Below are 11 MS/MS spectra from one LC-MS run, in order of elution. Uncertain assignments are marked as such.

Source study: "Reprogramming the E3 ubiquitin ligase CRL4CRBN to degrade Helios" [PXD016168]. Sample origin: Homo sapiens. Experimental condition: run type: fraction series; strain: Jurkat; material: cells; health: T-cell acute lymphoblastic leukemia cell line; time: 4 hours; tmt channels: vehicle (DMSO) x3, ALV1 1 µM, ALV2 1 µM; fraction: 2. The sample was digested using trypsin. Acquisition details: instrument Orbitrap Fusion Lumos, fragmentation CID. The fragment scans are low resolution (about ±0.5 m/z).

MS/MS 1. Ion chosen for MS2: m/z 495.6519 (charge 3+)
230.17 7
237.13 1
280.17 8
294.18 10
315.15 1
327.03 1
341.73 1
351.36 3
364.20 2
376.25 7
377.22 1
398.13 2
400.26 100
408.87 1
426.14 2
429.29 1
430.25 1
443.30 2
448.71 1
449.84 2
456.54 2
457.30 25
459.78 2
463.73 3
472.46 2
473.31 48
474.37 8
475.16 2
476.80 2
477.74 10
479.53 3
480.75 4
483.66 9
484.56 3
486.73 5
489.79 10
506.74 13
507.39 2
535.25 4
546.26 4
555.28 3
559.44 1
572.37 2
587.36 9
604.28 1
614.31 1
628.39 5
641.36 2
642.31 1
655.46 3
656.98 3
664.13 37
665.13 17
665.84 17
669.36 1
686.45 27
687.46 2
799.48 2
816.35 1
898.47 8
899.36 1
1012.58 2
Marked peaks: 376.25: y1; 473.31: y2; 572.37: y3; 686.45: y4; 898.47: y6; 449.84: y6(2+); 587.36: b1; 294.18: b1(2+); 400.26: b3(2+); 457.30: b4(2+); 1012.58: b5; 506.74: b5(2+); 489.79: p-18(3+); 377.22: y1+i; 474.37: y2+i; 687.46: y4+i; 899.36: y6+i
Sequence: [TMT6plex]-K[TMT6plex]PDNVPK[TMT6plex] [99%]
Modifications: a TMT 6/10/11-plex tag on the N-terminus, a TMT 6/10/11-plex tag on K1 and a TMT 6/10/11-plex tag on K7
Precursor mass error: +0.5 ppm
Explained intensity: 60%
Backbone bonds with an ion: 5 of 6
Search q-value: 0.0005
Order not shown by the fragments: P2-D3

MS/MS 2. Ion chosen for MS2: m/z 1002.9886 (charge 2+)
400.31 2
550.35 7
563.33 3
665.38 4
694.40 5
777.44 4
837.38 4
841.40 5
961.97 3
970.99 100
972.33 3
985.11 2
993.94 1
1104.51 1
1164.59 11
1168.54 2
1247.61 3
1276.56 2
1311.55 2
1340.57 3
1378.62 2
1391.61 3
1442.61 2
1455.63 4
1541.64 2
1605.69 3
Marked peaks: 550.35: y3; 665.38: y4; 837.38: y6; 1164.59: y9; 1311.55: y10; 1442.61: y11; 1605.69: y12; 400.31: b2; 563.33: b3; 694.40: b4; 841.40: b5; 1168.54: b8; 1340.57: b10; 1455.63: b11
Sequence: [TMT6plex]-AVYMM[Oxidation]PTEGDDSSK[TMT6plex] [98%]
Modifications: a TMT 6/10/11-plex tag on the N-terminus, oxidation on M5 and a TMT 6/10/11-plex tag on K14
Precursor mass error: +2.0 ppm
Explained intensity: 31%
Backbone bonds with an ion: 7 of 13
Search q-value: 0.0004
Order not shown by the fragments: A1-V2, P6-E8, G9-D10, S12-K14

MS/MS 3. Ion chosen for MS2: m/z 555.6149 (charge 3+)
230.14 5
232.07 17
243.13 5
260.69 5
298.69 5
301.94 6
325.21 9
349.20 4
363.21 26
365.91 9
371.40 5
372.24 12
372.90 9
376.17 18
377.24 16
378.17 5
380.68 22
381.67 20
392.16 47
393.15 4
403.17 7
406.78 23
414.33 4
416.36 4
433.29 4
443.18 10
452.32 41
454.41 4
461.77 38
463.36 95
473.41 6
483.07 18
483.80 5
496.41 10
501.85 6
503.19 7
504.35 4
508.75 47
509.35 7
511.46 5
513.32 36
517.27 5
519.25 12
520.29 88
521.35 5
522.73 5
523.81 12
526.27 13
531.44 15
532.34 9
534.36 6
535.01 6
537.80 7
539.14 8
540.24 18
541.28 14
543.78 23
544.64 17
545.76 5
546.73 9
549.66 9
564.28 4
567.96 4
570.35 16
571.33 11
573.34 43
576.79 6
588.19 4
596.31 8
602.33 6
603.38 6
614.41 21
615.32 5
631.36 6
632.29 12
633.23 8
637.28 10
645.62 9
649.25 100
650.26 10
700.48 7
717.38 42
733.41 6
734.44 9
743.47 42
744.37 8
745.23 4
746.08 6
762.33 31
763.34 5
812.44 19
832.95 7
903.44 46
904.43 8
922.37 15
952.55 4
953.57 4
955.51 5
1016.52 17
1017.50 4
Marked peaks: 232.07: y2; 392.16: y3; 520.29: y4; 649.25: y5; 325.21: y5(2+); 762.33: y6; 922.37: y7; 461.77: y7(2+); 526.27: y8(2+); 576.79: y9(2+); 414.33: b2; 513.32: b3; 614.41: b4; 743.47: b5; 903.44: b6; 452.32: b6(2+); 1016.52: b7; 508.75: b7(2+); 573.34: b8(2+); 637.28: b9(2+); 717.38: b10(2+); 503.19: y4-17; 443.18: b6-18(2+); 549.66: p-18(3+); 393.15: y3+i; 521.35: y4+i; 615.32: b4+i; 650.26: y5+i; 744.37: b5+i; 763.34: y6+i; 904.43: b6+i; 1017.50: b7+i
Sequence: [TMT6plex]-ALVTEC[Carbamidomethyl]LEQC[Carbamidomethyl]GR [99%]
Modifications: a TMT 6/10/11-plex tag on the N-terminus, carbamidomethylation on C6 and carbamidomethylation on C10
Precursor mass error: +0.2 ppm
Explained intensity: 53%
Backbone bonds with an ion: 9 of 11
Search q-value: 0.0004
Order not shown by the fragments: A1-L2, G11-R12

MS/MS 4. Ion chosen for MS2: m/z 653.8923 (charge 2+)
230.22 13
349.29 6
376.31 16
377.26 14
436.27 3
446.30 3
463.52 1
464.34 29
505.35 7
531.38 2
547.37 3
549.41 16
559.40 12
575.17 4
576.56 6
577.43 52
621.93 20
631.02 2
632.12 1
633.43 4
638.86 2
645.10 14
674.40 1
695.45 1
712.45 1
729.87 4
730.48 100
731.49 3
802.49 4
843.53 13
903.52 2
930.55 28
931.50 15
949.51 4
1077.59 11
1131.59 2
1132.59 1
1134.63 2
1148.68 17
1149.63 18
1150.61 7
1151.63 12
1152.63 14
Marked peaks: 376.31: y1; 505.35: y2; 633.43: y3; 730.48: y4; 843.53: y5; 930.55: y6; 377.26: b1; 464.34: b2; 577.43: b3; 674.40: b4; 802.49: b5; 712.45: y4-18; 446.30: b2-18; 559.40: b3-18; 349.29: a1; 436.27: a2; 549.41: a3; 645.10: p-18(2+); 731.49: y4+i
Sequence: [TMT6plex]-FSLPQEK[TMT6plex] [99%]
Modifications: a TMT 6/10/11-plex tag on the N-terminus and a TMT 6/10/11-plex tag on K7
Precursor mass error: +0.2 ppm
Explained intensity: 67%
Backbone bonds with an ion: 6 of 6
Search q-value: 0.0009
Order not shown by the fragments: none

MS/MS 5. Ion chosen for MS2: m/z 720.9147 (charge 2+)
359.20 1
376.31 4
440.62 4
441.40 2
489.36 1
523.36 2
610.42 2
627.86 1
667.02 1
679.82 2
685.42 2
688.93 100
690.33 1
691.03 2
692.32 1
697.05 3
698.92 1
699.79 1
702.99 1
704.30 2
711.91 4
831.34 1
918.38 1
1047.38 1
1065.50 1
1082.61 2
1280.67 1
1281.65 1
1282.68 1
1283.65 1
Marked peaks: 376.31: y1; 489.36: y2; 692.32: b4; 711.91: p-18(2+)
Sequence: [TMT6plex]-ETMTM[Oxidation]ILK[TMT6plex] [65%] / [TMT6plex]-ETM[Oxidation]TMILK[TMT6plex] [25%]

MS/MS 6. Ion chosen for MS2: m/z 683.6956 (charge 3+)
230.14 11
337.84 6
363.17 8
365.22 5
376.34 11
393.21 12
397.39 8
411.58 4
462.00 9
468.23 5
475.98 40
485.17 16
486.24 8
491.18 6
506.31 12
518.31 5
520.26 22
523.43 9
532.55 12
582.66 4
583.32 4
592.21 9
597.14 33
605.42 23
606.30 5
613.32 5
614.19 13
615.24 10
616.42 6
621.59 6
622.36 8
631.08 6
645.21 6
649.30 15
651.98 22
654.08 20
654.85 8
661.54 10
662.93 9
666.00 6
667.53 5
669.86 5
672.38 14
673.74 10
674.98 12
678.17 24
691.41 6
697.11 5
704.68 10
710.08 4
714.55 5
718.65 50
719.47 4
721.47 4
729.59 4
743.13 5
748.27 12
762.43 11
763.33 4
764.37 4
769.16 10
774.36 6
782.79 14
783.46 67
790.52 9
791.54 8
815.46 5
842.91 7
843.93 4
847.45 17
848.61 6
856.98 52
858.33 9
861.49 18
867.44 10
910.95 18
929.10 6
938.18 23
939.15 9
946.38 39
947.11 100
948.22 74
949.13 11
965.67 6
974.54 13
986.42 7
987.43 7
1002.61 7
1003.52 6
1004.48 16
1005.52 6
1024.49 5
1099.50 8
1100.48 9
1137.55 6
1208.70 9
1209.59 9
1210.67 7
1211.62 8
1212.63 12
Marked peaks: 485.17: y3; 614.19: y4; 743.13: y5; 986.42: y7; 1099.50: y8; 867.44: y11(2+); 475.98: b4(2+); 532.55: b5(2+); 597.14: b6(2+); 654.08: b7(2+); 718.65: b8(2+); 782.79: b9(2+); 938.18: b11(2+); 847.45: b10-18(2+)
Sequence: [TMT6plex]-SK[TMT6plex]FELENEEFYR [99%]
Modifications: a TMT 6/10/11-plex tag on the N-terminus and a TMT 6/10/11-plex tag on K2
Precursor mass error: +1.4 ppm
Explained intensity: 21%
Backbone bonds with an ion: 8 of 11
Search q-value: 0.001
Order not shown by the fragments: K2-E4, F10-Y11

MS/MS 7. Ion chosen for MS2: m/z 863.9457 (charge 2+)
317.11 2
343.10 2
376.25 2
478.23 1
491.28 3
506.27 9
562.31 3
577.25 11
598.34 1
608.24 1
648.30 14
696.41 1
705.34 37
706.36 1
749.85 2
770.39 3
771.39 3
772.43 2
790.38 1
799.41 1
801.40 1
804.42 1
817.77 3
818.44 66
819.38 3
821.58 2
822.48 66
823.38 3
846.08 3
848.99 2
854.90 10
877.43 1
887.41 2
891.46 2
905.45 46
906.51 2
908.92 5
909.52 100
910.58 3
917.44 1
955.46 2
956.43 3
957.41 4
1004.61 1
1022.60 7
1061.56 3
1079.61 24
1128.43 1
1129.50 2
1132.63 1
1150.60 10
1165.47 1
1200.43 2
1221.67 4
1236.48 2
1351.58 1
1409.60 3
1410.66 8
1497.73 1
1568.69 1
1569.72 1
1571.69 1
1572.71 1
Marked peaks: 376.25: y1; 491.28: y2; 562.31: y3; 822.48: y5; 909.52: y6; 1022.60: y7; 1079.61: y8; 1150.60: y9; 1221.67: y10; 749.85: y12(2+); 506.27: b4; 577.25: b5; 648.30: b6; 705.34: b7; 818.44: b8; 905.45: b9; 891.46: y6-18; 1061.56: y8-18; 887.41: b9-18; 854.90: p-18(2+); 706.36: b7+i; 819.38: b8+i; 823.38: y5+i; 906.51: b9+i; 910.58: y6+i
Sequence: [Acetyl]-SVNYAAGLSPYADK[TMT6plex] [99%]
Modifications: acetylation on the N-terminus and a TMT 6/10/11-plex tag on K14
Precursor mass error: -0.5 ppm
Explained intensity: 85%
Backbone bonds with an ion: 10 of 13
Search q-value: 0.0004
Order not shown by the fragments: S1-V2, N3-Y4, P10-Y11

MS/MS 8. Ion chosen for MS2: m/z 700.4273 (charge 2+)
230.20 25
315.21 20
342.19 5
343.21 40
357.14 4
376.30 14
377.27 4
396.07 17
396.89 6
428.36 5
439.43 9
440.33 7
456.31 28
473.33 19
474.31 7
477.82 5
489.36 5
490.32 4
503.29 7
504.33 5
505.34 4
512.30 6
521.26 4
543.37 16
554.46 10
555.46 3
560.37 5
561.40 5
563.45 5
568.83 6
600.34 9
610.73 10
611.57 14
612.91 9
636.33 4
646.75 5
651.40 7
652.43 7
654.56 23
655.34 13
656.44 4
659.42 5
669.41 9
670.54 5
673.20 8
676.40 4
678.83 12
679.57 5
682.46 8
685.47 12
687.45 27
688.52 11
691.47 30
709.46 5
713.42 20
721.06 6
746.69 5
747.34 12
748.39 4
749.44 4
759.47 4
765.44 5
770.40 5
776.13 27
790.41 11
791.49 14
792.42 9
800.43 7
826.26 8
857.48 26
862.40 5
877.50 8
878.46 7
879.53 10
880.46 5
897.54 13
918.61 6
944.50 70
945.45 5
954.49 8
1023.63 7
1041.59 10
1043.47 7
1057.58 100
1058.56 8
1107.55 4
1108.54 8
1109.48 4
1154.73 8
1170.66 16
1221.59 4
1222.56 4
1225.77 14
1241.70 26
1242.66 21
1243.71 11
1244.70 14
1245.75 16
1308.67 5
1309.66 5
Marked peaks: 503.29: y5; 713.42: y7; 800.43: y8; 857.48: y9; 944.50: y10; 1057.58: y11; 343.21: b1; 456.31: b2; 543.37: b3; 600.34: b4; 687.45: b5; 897.54: b7; 954.49: b8; 1041.59: b9; 1154.73: b10; 1225.77: b11; 342.19: y3-17; 669.41: b5-18; 879.53: b7-18; 1023.63: b9-18; 315.21: a1; 428.36: a2; 659.42: a5; 691.47: p-18(2+); 670.54: b5-18+i; 688.52: b5+i; 880.46: b7-18+i; 945.45: y10+i; 1058.56: y11+i
Sequence: [TMT6plex]-IISGSPLGSLAR [99%]
Modifications: a TMT 6/10/11-plex tag on the N-terminus
Precursor mass error: +0.2 ppm
Explained intensity: 46%
Backbone bonds with an ion: 10 of 11
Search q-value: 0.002
Order not shown by the fragments: P6-L7

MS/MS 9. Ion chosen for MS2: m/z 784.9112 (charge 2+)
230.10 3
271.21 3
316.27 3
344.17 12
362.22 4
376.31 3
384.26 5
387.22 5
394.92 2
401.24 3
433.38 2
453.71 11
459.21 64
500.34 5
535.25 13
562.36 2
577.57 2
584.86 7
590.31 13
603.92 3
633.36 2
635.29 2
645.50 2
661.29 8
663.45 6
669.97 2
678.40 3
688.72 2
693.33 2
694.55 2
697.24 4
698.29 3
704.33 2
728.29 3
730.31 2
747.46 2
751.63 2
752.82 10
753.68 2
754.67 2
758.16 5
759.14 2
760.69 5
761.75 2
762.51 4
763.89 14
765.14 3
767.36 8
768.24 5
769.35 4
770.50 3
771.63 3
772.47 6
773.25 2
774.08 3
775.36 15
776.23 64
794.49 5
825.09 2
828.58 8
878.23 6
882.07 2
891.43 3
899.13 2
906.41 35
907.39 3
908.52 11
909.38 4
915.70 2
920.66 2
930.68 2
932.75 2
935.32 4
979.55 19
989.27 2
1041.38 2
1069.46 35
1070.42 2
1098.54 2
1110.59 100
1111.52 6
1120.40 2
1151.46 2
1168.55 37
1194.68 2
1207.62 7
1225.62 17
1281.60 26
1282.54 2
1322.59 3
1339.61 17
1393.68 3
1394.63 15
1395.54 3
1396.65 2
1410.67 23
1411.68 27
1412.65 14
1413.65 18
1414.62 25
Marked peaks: 401.24: y3; 500.34: y4; 663.45: y5; 794.49: y6; 908.52: y7; 979.55: y8; 1110.59: y9; 1225.62: y10; 344.17: b1; 459.21: b2; 590.31: b3; 661.29: b4; 775.36: b5; 906.41: b6; 1069.46: b7; 1168.55: b8; 1281.60: b9; 1394.63: b10; 271.21: y2-17; 384.26: y3-17; 1207.62: y10-18; 1151.46: b8-17; 316.27: a1; 562.36: a3; 633.36: a4; 776.23: p-18(2+); 907.39: b6+i; 909.38: y7+i; 1070.42: b7+i; 1111.52: y9+i; 1282.54: b9+i; 1395.54: b10+i
Sequence: [TMT6plex]-NDMANMYVLLR [99%]
Modifications: a TMT 6/10/11-plex tag on the N-terminus
Precursor mass error: +1.6 ppm
Explained intensity: 60%
Backbone bonds with an ion: 10 of 10
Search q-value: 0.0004
Order not shown by the fragments: none

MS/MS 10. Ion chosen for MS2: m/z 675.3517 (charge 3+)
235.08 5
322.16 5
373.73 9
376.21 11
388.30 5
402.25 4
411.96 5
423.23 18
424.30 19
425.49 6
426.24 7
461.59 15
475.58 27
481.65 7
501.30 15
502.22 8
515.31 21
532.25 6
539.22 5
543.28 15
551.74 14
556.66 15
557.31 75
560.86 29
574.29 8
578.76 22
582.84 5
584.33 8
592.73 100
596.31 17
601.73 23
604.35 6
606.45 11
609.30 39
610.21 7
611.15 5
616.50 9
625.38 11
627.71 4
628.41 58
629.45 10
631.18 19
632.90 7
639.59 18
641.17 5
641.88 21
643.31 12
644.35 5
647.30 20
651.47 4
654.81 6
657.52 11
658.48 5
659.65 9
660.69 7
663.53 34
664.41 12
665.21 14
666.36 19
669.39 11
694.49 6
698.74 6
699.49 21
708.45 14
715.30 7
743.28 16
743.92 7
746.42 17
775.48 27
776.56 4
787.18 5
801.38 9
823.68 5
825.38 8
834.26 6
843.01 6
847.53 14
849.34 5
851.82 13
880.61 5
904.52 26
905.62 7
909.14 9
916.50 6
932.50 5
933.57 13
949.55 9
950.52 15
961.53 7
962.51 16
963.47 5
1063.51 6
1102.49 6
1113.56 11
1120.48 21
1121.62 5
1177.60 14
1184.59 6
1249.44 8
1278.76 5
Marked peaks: 322.16: y2; 423.23: y3; 609.30: y4; 746.42: y5; 373.73: y5(2+); 424.30: y6(2+); 962.51: y7; 1063.51: y8; 1120.48: y9; 560.86: y9(2+); 625.38: y10(2+); 698.74: y11(2+); 402.25: b2; 515.31: b3; 628.41: b4; 775.48: b5; 904.52: b6; 961.53: b7; 1177.60: b9; 1278.76: b10; 708.45: b11(2+); 801.38: b12(2+); 851.82: b13(2+); 1102.49: y9-18; 916.50: b14-18(2+); 847.53: y14(2+) or y6; 669.39: p-18(3+); 610.21: y4+i; 629.45: b4+i; 776.56: b5+i; 905.62: b6+i; 963.47: y7+i; 1121.62: y9+i
Sequence: [TMT6plex]-TALIFEGTDTHWTFR [99%]
Modifications: a TMT 6/10/11-plex tag on the N-terminus
Precursor mass error: -1.7 ppm
Explained intensity: 35%
Backbone bonds with an ion: 12 of 14
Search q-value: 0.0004
Order not shown by the fragments: T1-A2, F14-R15

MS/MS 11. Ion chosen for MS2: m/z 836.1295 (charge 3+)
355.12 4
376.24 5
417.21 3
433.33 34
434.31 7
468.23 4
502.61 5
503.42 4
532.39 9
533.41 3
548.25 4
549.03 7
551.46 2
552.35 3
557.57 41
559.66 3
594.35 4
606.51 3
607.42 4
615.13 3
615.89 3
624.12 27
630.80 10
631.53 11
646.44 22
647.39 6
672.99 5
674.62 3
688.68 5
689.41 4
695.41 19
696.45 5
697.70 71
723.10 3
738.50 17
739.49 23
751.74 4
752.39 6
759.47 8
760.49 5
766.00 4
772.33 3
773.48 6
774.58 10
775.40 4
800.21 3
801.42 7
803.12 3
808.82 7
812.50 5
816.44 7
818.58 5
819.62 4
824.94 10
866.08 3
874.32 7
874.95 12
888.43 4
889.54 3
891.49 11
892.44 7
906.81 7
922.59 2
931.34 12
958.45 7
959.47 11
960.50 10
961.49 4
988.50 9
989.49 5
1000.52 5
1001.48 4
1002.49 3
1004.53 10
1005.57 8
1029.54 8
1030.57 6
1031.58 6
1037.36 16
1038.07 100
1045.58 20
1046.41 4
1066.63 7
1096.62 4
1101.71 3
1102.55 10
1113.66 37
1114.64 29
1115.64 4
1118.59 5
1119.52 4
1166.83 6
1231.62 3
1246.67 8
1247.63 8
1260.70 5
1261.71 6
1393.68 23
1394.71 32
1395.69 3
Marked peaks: 376.24: y1; 433.33: y2; 532.39: y3; 646.44: y4; 759.47: y5; 1113.66: y8; 557.57: y8(2+); 1260.70: y9; 630.80: y9(2+); 594.35: b3; 695.41: b4; 891.49: b6; 1004.53: b7; 1118.59: b8; 1246.67: b9; 624.12: b9(2+); 1393.68: b10; 697.70: b10(2+); 874.95: b13(2+); 931.34: b14(2+); 988.50: b15(2+); 1037.36: b16(2+); 1096.62: y8-17; 434.31: y2+i; 533.41: y3+i; 647.39: y4+i; 696.45: b4+i; 760.49: y5+i; 892.44: b6+i; 1114.64: y8+i; 1119.52: b8+i; 1247.63: b9+i
Sequence: [TMT6plex]-NSYTPVLNQFPQELNVGK[TMT6plex] [99%]
Modifications: a TMT 6/10/11-plex tag on the N-terminus and a TMT 6/10/11-plex tag on K18
Precursor mass error: +1.3 ppm
Explained intensity: 48%
Backbone bonds with an ion: 12 of 17
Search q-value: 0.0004
Order not shown by the fragments: N1-Y3, P5-V6, P11-E13